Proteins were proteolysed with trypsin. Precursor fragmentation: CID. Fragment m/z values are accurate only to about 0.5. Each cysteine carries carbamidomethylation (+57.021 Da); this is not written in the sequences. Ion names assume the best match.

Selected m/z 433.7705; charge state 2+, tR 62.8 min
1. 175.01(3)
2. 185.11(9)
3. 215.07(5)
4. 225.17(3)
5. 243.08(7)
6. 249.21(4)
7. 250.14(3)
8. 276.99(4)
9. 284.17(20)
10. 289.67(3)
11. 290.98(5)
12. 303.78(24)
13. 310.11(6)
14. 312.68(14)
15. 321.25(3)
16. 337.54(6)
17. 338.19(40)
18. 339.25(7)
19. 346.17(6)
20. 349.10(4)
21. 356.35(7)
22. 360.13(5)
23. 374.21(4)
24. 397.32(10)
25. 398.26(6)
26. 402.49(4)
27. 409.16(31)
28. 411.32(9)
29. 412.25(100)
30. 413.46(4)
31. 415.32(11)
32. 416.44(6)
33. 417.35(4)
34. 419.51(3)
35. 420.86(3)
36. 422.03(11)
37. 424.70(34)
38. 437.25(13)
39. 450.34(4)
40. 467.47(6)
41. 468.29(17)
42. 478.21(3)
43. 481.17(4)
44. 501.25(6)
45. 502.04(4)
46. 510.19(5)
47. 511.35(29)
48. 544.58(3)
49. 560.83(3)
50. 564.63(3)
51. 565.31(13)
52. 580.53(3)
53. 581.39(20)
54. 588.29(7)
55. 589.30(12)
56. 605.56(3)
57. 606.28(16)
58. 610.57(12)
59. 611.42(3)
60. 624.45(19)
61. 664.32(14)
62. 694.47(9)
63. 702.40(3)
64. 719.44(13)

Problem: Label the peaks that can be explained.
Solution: 185.11: y1, 284.17: y2, 412.25: y3, 511.35: y4, 624.45: y5, 312.68: y5²⁺, 243.08: b2, 356.35: b3, 719.44: y6-H2O, 225.17: b2-H2O, 338.19: b3-H2O, 437.25: b4-H2O, 565.31: b5-H2O, 664.32: b6-H2O, 215.07: a2, 424.70: precursor-H2O²⁺

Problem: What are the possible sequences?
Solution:
* ELLVQVR(+10), very strong, 99%